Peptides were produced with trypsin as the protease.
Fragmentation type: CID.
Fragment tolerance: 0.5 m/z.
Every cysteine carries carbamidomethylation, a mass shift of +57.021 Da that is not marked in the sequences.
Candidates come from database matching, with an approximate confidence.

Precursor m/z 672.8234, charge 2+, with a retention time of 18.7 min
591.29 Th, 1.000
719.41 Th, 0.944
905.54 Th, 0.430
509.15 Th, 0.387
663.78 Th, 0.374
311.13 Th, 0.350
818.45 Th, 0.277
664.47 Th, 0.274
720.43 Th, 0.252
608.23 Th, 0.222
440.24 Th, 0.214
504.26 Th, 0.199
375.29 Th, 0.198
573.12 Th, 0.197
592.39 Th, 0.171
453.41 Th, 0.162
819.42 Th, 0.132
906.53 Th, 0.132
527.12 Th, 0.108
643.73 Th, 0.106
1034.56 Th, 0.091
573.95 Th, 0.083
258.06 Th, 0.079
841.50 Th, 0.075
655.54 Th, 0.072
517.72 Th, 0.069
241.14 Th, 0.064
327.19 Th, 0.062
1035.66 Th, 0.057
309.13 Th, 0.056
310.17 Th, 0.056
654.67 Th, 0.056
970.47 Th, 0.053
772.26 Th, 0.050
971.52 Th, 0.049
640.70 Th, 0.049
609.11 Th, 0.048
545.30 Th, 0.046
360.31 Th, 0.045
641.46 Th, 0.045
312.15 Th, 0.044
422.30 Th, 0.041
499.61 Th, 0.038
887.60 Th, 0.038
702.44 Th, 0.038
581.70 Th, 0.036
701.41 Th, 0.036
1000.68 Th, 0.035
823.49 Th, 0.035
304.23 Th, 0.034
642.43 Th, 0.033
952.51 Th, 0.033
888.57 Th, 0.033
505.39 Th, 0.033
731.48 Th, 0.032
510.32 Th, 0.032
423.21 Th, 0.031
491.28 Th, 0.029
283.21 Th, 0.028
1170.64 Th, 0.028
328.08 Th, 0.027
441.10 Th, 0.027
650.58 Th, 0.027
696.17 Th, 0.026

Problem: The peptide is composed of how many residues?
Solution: Peptide length = 12 residues.

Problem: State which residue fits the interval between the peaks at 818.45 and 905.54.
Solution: Subtraction gives 87.09, which matches the residue mass of serine (S) (87.03).

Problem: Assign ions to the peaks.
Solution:
304.23,y2 +ER
375.29,y3 +A
504.26,y4 +E
591.29,y5 +S
719.41,y6 +K
360.31,y6^2
818.45,y7 +V
905.54,y8 +S
453.41,y8^2
1034.56,y9 +E
311.13,b3 +(pyro)-QAQ
440.24,b4 +E
527.12,b5 +S
841.50,b8 +VKS
970.47,b9 +E
1170.64,b11 +AE
701.41,y6-18
702.44,y6-17
887.60,y8-18
422.30,b4-18
509.15,b5-18
608.23,b6-18
823.49,b8-18
952.51,b9-18
283.21,a3
663.78,prec-18^2
441.10,b4 isotope
505.39,y4 isotope
592.39,y5 isotope
609.11,b6-18 isotope
720.43,y6 isotope
819.42,y7 isotope
906.53,y8 isotope
1035.66,y9 isotope

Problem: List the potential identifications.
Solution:
#1 (pyro)-QAQESVKSEAER (prob. 0.99)

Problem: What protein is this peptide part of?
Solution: Small ribosomal subunit protein uS2 (rpsB, A6QGF6), residues 75 to 86.

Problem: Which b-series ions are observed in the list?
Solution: b3, b4, b5, b8, b9 and b11.

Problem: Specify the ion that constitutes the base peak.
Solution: The peak at m/z 591.29 is assigned to y5, which represents the last 5 residues (SEAER), charge 1+.